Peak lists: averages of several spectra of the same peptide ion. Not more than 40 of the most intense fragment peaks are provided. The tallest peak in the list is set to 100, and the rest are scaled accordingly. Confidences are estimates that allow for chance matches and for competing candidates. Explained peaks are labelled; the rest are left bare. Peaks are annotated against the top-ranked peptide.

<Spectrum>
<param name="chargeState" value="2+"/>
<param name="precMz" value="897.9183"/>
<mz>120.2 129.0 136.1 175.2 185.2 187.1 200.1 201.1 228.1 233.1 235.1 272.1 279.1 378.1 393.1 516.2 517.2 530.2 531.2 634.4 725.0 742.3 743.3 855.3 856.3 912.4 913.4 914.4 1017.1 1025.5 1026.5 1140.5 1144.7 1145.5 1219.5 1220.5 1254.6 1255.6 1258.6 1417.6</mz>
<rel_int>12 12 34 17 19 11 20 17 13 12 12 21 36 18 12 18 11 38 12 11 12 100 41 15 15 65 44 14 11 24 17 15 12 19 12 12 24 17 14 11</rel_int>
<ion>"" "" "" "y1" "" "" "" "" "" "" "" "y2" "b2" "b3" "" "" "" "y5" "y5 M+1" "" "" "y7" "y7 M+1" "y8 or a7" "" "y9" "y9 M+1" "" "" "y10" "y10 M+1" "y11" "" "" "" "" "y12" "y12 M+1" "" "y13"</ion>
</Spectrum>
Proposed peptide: YDVYNDLGLPDSGNPR (confident)
Modifications: none
Formula: C78H115N21O28
Calculated mass: 1793.8220 Da
Share of listed intensity explained: 61%
Order not fixed by the main ion series: Y1-D2, G8-L9, P10-D11, S12-N14

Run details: The sample was taken from Zea mays. For these spectra the fragmentation method was HCD. Low-resolution MS/MS; allow 0.5 m/z on fragment masses.